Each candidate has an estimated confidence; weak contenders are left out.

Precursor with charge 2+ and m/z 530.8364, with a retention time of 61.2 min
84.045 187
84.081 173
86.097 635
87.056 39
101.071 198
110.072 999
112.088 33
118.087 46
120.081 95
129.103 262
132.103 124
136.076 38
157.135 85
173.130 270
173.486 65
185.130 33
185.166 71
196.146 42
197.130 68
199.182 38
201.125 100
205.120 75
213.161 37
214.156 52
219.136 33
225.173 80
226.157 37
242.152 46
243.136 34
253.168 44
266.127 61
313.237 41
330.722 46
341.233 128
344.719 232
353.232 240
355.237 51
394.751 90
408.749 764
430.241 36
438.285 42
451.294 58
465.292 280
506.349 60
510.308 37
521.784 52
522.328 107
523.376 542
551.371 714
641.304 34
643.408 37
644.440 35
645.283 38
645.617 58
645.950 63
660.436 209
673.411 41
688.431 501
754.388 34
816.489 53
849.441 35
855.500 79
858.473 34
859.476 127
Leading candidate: RLAPLHQLL, probability 99%
Monoisotopic mass: 1059.6553 Da | Precursor mass error: +2.8 ppm | Protein match: AP-5 complex subunit zeta-1 (AP5Z1, O43299) | Protein positions: 532-540 | Species: Homo sapiens | Stretches of unproven order: R1-A3
Peaks accounted for:
| m/z | ion |
|---|---|
| 84.05 | Imm-Q-NH3 |
| 86.10 | Imm-L/I |
| 101.07 | Imm-Q |
| 110.07 | Imm-H |
| 112.09 | Imm-R-NH3 |
| 132.10 | y(1)+ |
| 157.14 | int(LA-CO) |
| 185.13 | int(LA) |
| 214.16 | int(QL-CO) |
| 242.15 | int(QL) |
| 253.17 | b(2)-NH3+ |
| 266.13 | int(HQ) |
| 313.24 | a(3)+ |
| 341.23 | b(3)+ |
| 344.72 | b(6)++ |
| 355.24 | y(3)-H2O+ |
| 408.75 | b(7)++ |
| 438.29 | b(4)+ |
| 465.29 | b(8)++ |
| 510.31 | y(4)+ |
| 522.33 | prec-NH3++ |
| 523.38 | a(5)+ |
| 551.37 | b(5)+ |
| 660.44 | a(6)+ |
| 688.43 | b(6)+ |
| 816.49 | b(7)+ |

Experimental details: Origin (species): Homo sapiens. Conditions of this sample: run type: fraction series; strain: SK-N-MC expressing HLA-A*02:01; material: cells; health: Ewing sarcoma; treatment: interferon gamma; dose: 100 IU/mL; time: 24 h; extract: HLA class I peptides (bb7.2 immunoprecipitation); fraction: 4. Prep note: protease digestion skipped. Instrument: Orbitrap Fusion (fragmentation by HCD).